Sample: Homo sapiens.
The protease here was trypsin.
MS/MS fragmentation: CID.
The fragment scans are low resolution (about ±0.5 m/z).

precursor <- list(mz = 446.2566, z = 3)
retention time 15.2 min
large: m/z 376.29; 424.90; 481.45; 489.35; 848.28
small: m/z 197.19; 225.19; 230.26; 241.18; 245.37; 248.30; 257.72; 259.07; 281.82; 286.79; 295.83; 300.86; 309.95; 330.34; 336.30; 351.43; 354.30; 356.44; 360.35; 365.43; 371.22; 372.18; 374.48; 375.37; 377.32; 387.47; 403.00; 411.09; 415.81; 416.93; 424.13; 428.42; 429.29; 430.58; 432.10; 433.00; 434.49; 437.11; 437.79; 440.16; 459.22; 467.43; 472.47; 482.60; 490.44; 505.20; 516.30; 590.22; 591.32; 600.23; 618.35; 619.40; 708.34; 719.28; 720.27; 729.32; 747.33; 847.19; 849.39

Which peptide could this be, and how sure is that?
(+229.16)-EMQETLK(+229.16) (very likely); alternatively (+229.16)-QTMEELK(+229.16) (long shot)
More than one peptide fits the precursor and some of the fragments.

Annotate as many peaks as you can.
- 245.37: y2^2
- 295.83: y3^2
- 360.35: y4^2
- 365.43: b4-H2O^2
- 374.48: b4^2
- 376.29: y1
- 377.32: y1 isotope
- 481.45: b6^2
- 489.35: y2
- 590.22: y3 or a3
- 618.35: b3
- 619.40: b3 isotope
- 719.28: y4
- 720.27: y4 isotope
- 848.28: b5
- 849.39: b5 isotope

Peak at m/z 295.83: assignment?
The peak at m/z 295.83 comes from y3^2, that is, the last 3 residues (TLK), charge 2+.

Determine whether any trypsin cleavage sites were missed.
No missed cleavages.

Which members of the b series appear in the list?
b3, b4, b5 and b6.